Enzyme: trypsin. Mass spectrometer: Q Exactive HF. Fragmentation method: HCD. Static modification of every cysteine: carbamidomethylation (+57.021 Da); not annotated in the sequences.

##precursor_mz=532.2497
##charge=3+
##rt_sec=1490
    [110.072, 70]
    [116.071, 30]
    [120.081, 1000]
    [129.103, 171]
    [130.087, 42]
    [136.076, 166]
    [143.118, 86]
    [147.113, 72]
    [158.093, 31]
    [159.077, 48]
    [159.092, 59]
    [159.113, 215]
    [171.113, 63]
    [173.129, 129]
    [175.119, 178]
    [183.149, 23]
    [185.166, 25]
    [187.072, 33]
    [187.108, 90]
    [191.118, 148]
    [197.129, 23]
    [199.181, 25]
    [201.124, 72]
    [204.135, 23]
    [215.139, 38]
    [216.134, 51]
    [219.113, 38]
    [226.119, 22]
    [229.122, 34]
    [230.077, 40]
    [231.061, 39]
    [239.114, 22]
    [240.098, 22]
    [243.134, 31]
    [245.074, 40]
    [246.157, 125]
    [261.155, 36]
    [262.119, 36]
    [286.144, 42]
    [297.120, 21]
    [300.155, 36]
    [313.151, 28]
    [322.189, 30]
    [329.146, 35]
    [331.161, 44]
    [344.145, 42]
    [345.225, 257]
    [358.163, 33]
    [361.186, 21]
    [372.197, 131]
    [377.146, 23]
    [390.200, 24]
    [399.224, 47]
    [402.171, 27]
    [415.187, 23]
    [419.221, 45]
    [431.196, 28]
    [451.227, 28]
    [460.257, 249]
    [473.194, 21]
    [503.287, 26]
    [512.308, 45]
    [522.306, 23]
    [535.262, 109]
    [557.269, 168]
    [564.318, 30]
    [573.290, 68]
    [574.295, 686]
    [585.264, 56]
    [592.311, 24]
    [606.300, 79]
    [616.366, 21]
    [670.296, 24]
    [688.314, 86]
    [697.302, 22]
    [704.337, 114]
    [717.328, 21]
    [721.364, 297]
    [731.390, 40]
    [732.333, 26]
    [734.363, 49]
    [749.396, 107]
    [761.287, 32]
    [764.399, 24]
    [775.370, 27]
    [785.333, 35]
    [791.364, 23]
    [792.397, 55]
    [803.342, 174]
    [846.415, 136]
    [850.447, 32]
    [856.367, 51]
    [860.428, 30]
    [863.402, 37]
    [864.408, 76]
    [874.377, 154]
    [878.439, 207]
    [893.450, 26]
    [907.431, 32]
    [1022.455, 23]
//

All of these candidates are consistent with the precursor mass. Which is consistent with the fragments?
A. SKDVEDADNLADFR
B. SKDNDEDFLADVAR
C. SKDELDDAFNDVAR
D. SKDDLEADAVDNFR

Answer: C

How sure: confident, 99%
Identified fragments: 175.12 (y1), 246.16 (y2), 345.23 (y3), 460.26 (y4), 574.30 (y5), 721.36 (y6), 361.19 (y6++), 792.40 (y7), 907.43 (y8), 1022.46 (y9), 216.13 (b2), 331.16 (b3), 573.29 (b5), 688.31 (b6), 803.34 (b7), 402.17 (b7++), 874.38 (b8), 158.09 (y1-NH3), 557.27 (y5-NH3), 704.34 (y6-NH3), 775.37 (y7-NH3), 313.15 (b3-H2O), 785.33 (b7-H2O), 856.37 (b8-H2O), 143.12 (int VA-CO), 159.08 (int DA-CO), 171.11 (int VA), 187.07 (int DA), 191.12 (int AF-CO), 215.14 (int EL-CO), 219.11 (int AF), 230.08 (int ND), 231.06 (int DD), 243.13 (int EL), 262.12 (int FN), 329.15 (int NDV), 344.15 (int LDD), 358.16 (int DEL), 377.15 (int FND), 120.08 (imm F)